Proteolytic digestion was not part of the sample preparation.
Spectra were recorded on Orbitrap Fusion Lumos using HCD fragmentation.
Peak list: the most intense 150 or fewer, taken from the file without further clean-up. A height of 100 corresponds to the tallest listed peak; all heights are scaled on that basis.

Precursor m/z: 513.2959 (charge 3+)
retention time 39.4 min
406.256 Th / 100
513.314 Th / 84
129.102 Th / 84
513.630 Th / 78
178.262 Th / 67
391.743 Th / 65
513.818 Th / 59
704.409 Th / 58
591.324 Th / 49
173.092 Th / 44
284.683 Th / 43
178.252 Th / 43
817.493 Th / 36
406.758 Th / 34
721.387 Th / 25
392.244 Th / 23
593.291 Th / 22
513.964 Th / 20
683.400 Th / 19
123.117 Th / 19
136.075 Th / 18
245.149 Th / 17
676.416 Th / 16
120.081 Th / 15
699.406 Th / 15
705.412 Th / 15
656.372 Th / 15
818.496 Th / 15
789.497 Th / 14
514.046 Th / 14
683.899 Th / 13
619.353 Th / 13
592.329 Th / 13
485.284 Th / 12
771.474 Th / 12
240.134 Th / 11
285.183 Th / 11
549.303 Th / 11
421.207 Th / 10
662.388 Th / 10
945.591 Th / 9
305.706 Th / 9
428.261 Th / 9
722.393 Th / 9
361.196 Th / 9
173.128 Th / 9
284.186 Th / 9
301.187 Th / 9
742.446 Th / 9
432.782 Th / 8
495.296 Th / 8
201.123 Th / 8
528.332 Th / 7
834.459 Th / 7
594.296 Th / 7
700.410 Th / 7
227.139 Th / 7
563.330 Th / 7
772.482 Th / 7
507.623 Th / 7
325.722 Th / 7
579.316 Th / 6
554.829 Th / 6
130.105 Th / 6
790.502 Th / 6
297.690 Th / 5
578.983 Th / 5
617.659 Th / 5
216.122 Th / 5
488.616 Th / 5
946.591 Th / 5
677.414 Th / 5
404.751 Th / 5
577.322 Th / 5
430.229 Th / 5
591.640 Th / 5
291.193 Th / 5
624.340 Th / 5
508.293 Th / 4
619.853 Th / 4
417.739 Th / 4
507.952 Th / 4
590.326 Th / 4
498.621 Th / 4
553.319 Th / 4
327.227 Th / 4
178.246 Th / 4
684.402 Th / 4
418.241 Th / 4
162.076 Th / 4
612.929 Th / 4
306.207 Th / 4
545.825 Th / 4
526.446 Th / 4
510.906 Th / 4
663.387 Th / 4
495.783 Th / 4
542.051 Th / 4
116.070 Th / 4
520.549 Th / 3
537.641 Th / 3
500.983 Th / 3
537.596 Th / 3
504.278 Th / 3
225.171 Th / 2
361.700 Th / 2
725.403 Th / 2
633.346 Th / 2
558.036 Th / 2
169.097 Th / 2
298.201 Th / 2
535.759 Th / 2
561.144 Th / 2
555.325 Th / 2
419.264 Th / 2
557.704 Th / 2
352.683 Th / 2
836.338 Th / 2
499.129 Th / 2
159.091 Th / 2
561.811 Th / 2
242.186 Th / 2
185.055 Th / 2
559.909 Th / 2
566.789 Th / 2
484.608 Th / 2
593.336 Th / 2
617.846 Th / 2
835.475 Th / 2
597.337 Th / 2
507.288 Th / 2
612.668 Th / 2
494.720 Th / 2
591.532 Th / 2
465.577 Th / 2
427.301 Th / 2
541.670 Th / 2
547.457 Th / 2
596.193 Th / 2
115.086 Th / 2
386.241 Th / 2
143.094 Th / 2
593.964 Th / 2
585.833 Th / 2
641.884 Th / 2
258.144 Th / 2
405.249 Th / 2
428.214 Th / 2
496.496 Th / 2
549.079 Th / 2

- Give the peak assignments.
  173.092: y2 +PG | 301.187: y3 +K | 430.229: y4 +E | 593.291: y5 +Y | 721.387: y6 +K | 361.196: y6^2+ | 417.739: y7^2+ +I | 428.261: b4 | 591.324: b5 +Y | 704.409: b6 +I | 817.493: b7 +I | 945.591: b8 +K | 554.829: b9^2+ +Y | 619.353: b10^2+ +E | 683.400: b11^2+ +K | 352.683: y6-NH3^2+ | 545.825: b9-H2O^2+ | 563.330: a5 | 676.416: a6 | 789.497: a7 | 507.288: precursor-H2O^3+ | 507.623: precursor-NH3^3+ | 405.249: internal IKY | 421.207: internal KYE | 549.303: internal KYEK | 136.075: immonium Y | 361.700: y6^2+ isotope | 418.241: y7^2+ isotope | 507.952: precursor-NH3^3+ isotope | 555.325: b9^2+ isotope | 592.329: b5 isotope | 593.336: b5 2nd isotope | 594.296: y5 isotope | 619.853: b10^2+ isotope | 677.414: a6 isotope | 683.899: b11^2+ isotope | 684.402: b11^2+ 2nd isotope | 705.412: b6 isotope | 722.393: y6 isotope | 790.502: a7 isotope | 818.496: b7 isotope | 946.591: b8 isotope

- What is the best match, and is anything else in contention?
  RITGYIIKYEKPG
Chance of being right: 99%

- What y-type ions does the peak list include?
  y2, y3, y4, y5, y6 and y7.

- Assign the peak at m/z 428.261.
  m/z 428.261 corresponds to b4, i.e. the first 4 residues (RITG), charge 1+.

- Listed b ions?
  b4, b5, b6, b7, b8, b9, b10 and b11.

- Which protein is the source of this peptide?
  Fibronectin (FN1, P02751), residues 2020 to 2032.